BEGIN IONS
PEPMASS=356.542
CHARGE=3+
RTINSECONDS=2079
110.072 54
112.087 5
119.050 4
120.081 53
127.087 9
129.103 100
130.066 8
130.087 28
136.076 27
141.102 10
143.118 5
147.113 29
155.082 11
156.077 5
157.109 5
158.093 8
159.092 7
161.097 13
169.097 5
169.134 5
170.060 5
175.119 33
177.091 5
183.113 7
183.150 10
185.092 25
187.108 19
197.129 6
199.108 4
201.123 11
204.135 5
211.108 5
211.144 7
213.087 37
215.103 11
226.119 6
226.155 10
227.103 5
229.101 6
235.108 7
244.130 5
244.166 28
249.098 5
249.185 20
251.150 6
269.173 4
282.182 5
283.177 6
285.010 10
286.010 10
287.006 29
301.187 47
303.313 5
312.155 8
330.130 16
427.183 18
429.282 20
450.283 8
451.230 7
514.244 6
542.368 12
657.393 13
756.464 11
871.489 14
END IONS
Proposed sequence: VPDVDIKGPK (confidence 99%)
Modified residues: none
Molecular formula: C48H82N12O15
Matched intensity: 40%
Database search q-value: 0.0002
Source protein: AHNAK nucleoprotein (Ahnak, E9Q616)
Protein's organism: Mus musculus
Precursor neutral mass: 1066.604 Da
Stretches of unproven order: V1-P2
Marked peaks: 129.103 -> y1-18, 301.187 -> y3, 147.113 -> y1, 130.087 -> y1-17, 244.166 -> y2, 429.282 -> y4, 427.183 -> int PDVD, 330.130 -> int DVD, 871.489 -> y8, 657.393 -> y6, 542.368 -> y5, 756.464 -> y7, 226.155 -> y2-18, 312.155 -> b3, 197.129 -> b2, 283.177 -> y3-18, 169.134 -> a2

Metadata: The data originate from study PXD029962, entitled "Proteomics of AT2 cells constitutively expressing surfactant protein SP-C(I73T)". The specimen is from Mus musculus. Sample conditions: strain: C57BL/6J; material: isolated lung alveolar type 2 cells; genotype: Sftpc I73T knock-in with Emc3 deletion in AT2 cells (I73T/CreERT;Emc3 flox/flox). Proteins were proteolysed with trypsin. Fragmentation by HCD; spectra measured on Q Exactive HF.